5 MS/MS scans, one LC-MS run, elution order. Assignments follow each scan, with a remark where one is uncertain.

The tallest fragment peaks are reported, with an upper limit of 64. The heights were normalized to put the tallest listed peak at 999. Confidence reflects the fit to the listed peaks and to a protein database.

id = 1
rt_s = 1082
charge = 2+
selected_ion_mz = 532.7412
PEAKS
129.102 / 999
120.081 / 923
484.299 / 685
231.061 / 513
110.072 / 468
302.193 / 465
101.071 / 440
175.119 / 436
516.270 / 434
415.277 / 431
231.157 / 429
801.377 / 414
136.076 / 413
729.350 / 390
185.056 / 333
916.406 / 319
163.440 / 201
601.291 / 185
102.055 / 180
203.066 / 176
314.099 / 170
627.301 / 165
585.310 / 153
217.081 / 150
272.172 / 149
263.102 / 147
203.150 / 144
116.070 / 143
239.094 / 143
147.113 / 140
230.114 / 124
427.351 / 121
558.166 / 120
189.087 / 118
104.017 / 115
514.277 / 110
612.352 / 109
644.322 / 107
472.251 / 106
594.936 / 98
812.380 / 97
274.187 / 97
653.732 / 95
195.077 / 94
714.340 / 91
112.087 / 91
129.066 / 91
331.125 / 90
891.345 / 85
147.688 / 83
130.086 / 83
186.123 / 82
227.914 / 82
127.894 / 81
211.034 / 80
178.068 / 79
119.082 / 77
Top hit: FDSEAQNPR via the M+1 peak (90%)
PTMs: none | Monoisotopic mass: 1062.4730 Da
Assigned peaks:
- Imm-Q, 101.071
- Imm-E, 102.055
- Imm-R-NH3, 112.087
- Imm-F, 120.081
- y1+, 175.119
- b2+, 263.102
- y2+, 272.172
- y4+, 514.277
- y5+, 585.310
- y6+, 714.340
- y7+, 801.377
- y8+, 916.406

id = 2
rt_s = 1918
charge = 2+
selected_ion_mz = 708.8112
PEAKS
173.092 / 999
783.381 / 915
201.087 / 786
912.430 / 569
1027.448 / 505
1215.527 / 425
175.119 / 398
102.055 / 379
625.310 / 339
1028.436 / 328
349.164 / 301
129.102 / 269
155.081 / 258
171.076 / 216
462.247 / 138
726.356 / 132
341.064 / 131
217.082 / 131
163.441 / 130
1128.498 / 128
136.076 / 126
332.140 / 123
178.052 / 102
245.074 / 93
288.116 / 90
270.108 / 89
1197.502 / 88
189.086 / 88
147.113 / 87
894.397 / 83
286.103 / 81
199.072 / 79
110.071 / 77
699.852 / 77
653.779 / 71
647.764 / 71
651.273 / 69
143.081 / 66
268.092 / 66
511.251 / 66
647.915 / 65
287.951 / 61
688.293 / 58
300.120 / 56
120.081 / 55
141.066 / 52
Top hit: AESTDEGTYIC[+71.0371]R via the M+1 peak (90%)
Assigned peaks:
- Imm-E, 102.055
- Imm-Y, 136.076
- internal ST-H2O, 171.076
- a2+, 173.092
- y1+, 175.119
- internal ST, 189.086
- internal ES-H2O, 199.072
- b2+, 201.087
- internal ES, 217.082
- internal DE, 245.074
- b3-H2O+, 270.108
- b3+, 288.116
- y2-NH3+, 332.140
- y2+, 349.164
- y3+, 462.247
- y4+, 625.310
- y5+, 726.356
- y6+, 783.381
- y7+, 912.430
- y8+, 1027.448
- y9+, 1128.498
- y10-H2O+, 1197.502
- y10+, 1215.527

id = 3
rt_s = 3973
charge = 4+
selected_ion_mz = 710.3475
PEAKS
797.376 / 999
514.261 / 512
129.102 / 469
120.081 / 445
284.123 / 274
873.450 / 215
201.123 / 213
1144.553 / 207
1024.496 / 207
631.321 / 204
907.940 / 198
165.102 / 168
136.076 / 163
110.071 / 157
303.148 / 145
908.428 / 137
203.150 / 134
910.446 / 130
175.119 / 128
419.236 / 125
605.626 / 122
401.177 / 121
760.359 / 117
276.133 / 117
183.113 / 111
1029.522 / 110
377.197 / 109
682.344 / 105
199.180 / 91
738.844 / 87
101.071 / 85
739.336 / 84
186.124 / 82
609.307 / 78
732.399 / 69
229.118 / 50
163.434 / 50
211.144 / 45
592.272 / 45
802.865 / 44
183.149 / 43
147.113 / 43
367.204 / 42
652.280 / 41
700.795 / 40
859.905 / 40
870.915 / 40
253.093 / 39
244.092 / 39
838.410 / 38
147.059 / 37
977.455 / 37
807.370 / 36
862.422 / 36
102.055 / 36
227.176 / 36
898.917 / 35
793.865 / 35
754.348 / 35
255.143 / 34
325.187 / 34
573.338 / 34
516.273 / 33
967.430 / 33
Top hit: RDELPADLNPLEHDFVEDK[+56.0262]EVC[+71.0371]K (35%)
Assigned peaks:
- Imm-E, 102.055
- Imm-H, 110.071
- Imm-F, 120.081
- y1-H2O+, 129.102
- y1+, 147.113
- internal LP-CO, 183.149
- internal DL-CO, 201.123
- internal LP, 211.144
- internal DL, 229.118
- internal HD, 253.093
- internal PAD, 284.123
- y2-H2O+, 303.148
- internal LNP, 325.187
- y5++, 367.204
- b3+, 401.177
- b4+, 514.261
- internal PLEHD, 592.272
- y14+++, 605.626
- b11-NH3++, 609.307
- b6+, 682.344
- internal PLEHDF, 739.336
- y12-H2O++, 793.865
- b7+, 797.376
- y12++, 802.865
- y14-H2O++, 898.917
- y14++, 907.940
- b8+, 910.446
- y7+, 977.455
- b9+, 1024.496

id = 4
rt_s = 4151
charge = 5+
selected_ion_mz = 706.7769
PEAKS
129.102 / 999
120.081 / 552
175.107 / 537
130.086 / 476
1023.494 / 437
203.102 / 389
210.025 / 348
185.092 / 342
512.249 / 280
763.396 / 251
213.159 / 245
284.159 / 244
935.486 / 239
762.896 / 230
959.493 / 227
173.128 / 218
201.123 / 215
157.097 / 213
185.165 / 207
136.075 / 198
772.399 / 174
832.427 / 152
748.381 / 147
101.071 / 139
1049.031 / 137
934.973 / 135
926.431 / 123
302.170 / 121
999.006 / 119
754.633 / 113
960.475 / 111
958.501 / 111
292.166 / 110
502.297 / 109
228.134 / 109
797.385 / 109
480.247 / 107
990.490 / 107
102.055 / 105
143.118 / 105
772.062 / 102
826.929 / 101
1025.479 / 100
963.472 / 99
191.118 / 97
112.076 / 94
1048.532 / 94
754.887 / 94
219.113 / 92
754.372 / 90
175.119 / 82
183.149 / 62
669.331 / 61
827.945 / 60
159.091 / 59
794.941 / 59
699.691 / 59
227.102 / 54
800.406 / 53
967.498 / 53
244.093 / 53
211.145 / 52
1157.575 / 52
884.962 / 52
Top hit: TTVLVKNEESLAFVQTDKPIYKPEQTVM(ox)FR via the M+2 peak (85%) / TTVLVKN(deam)EESLAFVQTDKPIYKPEQTVM(ox)FR via the M+1 peak (5%)
Either deamidation, or the instrument picked a heavier isotope.
PTMs: oxidation on M28 | Monoisotopic mass: 3526.8382 Da
Assigned peaks for the first candidate:
- Imm-Q, 101.071
- Imm-E, 102.055
- Imm-F, 120.081
- Imm-Y, 136.075
- internal TV-CO, 173.128
- a2+, 175.107
- y1+, 175.119
- internal PI-CO, 183.149
- b2-H2O+, 185.092
- internal VL-CO, 185.165
- internal AF-CO, 191.118
- internal TV, 201.123
- b2+, 203.102
- internal PI, 211.145
- internal VL, 213.159
- internal AF, 219.113
- internal PE, 227.102
- internal VQ, 228.134
- internal NE, 244.093
- b3-H2O+, 284.159
- internal YK, 292.166
- b3+, 302.170
- y8-CH4SO++, 480.247
- internal KPIY, 502.297
- y8++, 512.249
- y5+, 669.331
- y18+++, 748.381
- y12-NH3++, 754.372
- y12++, 762.896
- y12++ iso1, 763.396
- y19+++, 772.062
- y19+++ iso1, 772.399
- y13-CH4SO++, 794.941
- y6+, 797.385
- y13++, 826.929
- y7+, 926.431
- y15++, 934.973
- y8-CH4SO+, 959.493
- y16-NH3++, 990.490
- y16++, 999.006
- y8+, 1023.494
- y17++, 1048.532
- y17++ iso1, 1049.031
- y19++, 1157.575

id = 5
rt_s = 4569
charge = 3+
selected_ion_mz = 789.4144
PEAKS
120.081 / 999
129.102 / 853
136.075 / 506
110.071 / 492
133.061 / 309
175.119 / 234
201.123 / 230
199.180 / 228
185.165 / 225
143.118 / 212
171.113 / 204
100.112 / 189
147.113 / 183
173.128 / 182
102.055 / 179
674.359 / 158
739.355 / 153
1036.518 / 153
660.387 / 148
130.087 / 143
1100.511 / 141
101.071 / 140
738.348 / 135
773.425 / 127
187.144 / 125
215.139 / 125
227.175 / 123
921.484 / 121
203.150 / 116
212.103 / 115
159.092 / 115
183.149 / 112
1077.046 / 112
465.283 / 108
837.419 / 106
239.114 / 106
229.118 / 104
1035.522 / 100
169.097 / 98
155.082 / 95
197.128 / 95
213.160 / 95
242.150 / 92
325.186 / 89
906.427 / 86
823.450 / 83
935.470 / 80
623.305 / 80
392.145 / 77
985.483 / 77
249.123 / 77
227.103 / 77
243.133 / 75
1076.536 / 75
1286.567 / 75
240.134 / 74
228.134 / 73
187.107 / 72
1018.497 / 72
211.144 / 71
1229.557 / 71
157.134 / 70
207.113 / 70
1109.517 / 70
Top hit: AVATVGPISVAIDAGHSSFQFYK via the M+1 peak (80%)
Assigned peaks:
- Imm-Q, 101.071
- Imm-H, 110.071
- Imm-F, 120.081
- y1-H2O+, 129.102
- y1-NH3+, 130.087
- Imm-Y, 136.075
- a2+, 143.118
- y1+, 147.113
- b2+, 171.113
- b3+, 242.150
- b4-H2O+, 325.186
- y7+, 906.427
- y9+, 1100.511
- y11+, 1286.567

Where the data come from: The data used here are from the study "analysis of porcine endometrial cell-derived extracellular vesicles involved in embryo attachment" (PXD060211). Sample: Sus scrofa domesticus. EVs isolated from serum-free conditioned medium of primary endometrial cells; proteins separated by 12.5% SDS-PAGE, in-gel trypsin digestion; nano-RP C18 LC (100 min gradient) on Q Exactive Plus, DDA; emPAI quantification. Digest: trypsin.